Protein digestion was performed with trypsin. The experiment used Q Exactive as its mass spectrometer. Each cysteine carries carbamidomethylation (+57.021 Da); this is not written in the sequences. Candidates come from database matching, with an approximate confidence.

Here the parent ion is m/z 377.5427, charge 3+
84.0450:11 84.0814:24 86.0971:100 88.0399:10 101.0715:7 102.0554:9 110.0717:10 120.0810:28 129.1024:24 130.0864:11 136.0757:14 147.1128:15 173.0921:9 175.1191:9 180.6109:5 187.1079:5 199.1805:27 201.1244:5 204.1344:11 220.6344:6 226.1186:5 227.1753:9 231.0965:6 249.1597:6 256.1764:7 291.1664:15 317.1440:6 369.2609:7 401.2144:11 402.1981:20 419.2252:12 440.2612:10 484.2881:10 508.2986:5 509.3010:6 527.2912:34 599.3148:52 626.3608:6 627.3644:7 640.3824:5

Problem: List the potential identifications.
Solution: RVLDDIQSGK
Assignment confidence: almost certain, 99%

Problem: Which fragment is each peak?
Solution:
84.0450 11 imm Q-NH3
84.0814 24 imm K-NH3
86.0971 100 imm L/I
88.0399 10 imm D
101.0715 7 imm Q
102.0554 9 n/a
110.0717 10 n/a
120.0810 28 b2-NH3^2
129.1024 24 y1-H2O
130.0864 11 y1-NH3
136.0757 14 n/a
147.1128 15 y1
173.0921 9 n/a
175.1191 9 n/a
180.6109 5 n/a
187.1079 5 y2-NH3
199.1805 27 n/a
201.1244 5 n/a
204.1344 11 y2
220.6344 6 n/a
226.1186 5 n/a
227.1753 9 n/a
231.0965 6 n/a
249.1597 6 n/a
256.1764 7 b2
291.1664 15 y3
317.1440 6 n/a
369.2609 7 b3
401.2144 11 y4-H2O
402.1981 20 y4-NH3
419.2252 12 y4
440.2612 10 n/a
484.2881 10 b4
508.2986 5 n/a
509.3010 6 n/a
527.2912 34 n/a
599.3148 52 b5
626.3608 6 n/a
627.3644 7 n/a
640.3824 5 n/a

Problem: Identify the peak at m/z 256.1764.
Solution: The ion b2 gives the peak at m/z 256.1764; it corresponds to the first 2 residues (RV), charge 1+.